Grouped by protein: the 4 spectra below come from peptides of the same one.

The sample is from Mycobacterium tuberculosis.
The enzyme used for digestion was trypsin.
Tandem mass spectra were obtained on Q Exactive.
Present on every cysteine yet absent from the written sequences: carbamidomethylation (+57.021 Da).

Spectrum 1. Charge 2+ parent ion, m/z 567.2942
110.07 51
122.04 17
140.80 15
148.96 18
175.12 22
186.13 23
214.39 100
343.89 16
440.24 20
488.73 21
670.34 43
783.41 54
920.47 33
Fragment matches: 175.12 = y1 | 783.41 = y7 | 920.47 = y8 | 186.13 = a2 | 110.07 = imm(H)
Matches:
#1 NVHLTEHGAR - confident

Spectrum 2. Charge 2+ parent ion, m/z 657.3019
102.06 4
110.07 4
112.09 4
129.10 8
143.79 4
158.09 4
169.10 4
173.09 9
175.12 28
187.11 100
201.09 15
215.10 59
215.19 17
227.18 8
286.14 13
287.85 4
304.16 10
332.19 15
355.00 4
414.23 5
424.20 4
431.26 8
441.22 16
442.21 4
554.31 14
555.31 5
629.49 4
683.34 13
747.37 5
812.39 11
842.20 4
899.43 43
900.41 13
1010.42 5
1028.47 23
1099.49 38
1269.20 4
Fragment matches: 175.12 = y1 | 304.16 = y2 | 441.22 = y3 | 554.31 = y4 | 683.34 = y5 | 812.39 = y6 | 899.43 = y7 | 1028.47 = y8 | 1099.49 = y9 | 215.10 = b2 | 286.14 = b3 | 158.09 = y1-NH3 | 424.20 = y3-NH3 | 187.11 = a2 | 173.09 = internal AE-CO | 201.09 = internal AE | 102.06 = imm(E) | 110.07 = imm(H) | 112.09 = imm(R-NH3)
Matches:
#1 DVAESEELHER - confident

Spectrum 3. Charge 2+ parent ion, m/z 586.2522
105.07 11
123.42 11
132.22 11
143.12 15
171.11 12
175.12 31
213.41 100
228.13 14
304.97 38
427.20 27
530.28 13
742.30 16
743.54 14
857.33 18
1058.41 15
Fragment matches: 175.12 = y1 | 427.20 = y3 | 742.30 = y6 | 857.33 = y7 | 1058.41 = y10 | 171.11 = b2 | 228.13 = b3 | 143.12 = a2
Matches:
#1 LGGSDEADHDR - confident

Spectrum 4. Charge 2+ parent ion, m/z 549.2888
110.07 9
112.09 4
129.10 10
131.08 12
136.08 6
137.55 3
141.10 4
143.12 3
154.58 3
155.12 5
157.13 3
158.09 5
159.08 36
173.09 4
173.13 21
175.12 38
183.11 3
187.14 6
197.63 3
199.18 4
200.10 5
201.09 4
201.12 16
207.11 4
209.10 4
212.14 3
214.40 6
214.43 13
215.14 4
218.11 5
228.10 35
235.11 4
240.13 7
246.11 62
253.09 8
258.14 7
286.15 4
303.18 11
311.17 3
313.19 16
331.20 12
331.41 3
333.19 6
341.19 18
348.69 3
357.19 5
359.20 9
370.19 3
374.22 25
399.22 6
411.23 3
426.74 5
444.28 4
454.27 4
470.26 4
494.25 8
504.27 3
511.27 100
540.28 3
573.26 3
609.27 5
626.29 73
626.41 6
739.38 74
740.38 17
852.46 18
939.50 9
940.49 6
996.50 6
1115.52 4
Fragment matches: 175.12 = y1 | 303.18 = y2 | 374.22 = y3 | 511.27 = y4 | 626.29 = y5 | 739.38 = y6 | 370.19 = y6²⁺ | 852.46 = y7 | 426.74 = y7²⁺ | 939.50 = y8 | 470.26 = y8²⁺ | 159.08 = b2 | 246.11 = b3 | 359.20 = b4 | 158.09 = y1-NH3 | 286.15 = y2-NH3 | 357.19 = y3-NH3 | 494.25 = y4-NH3 | 609.27 = y5-NH3 | 228.10 = b3-H2O | 341.19 = b4-H2O | 454.27 = b5-H2O | 131.08 = a2 | 218.11 = a3 | 331.20 = a4 | 540.28 = p-H2O²⁺ | 173.13 = internal SL-CO | 183.11 = internal SL-H2O | 200.10 = internal AQ | 201.12 = internal SL | 209.10 = internal HA | 240.13 = internal GSL-H2O | 253.09 = internal DH | 258.14 = internal GSL | 110.07 = imm(H) | 112.09 = imm(R-NH3)
Matches:
#1 TGSLLDHAQR - confident

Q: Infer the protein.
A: Protein translocase subunit SecA 2 (secA2, P9WGP3).

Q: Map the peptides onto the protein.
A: NVHLTEHGAR (300-309), DVAESEELHER (481-491), LGGSDEADHDR (538-548), TGSLLDHAQR (620-629).

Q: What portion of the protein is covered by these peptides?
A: Sequence coverage is 5% (42 of 808 residues).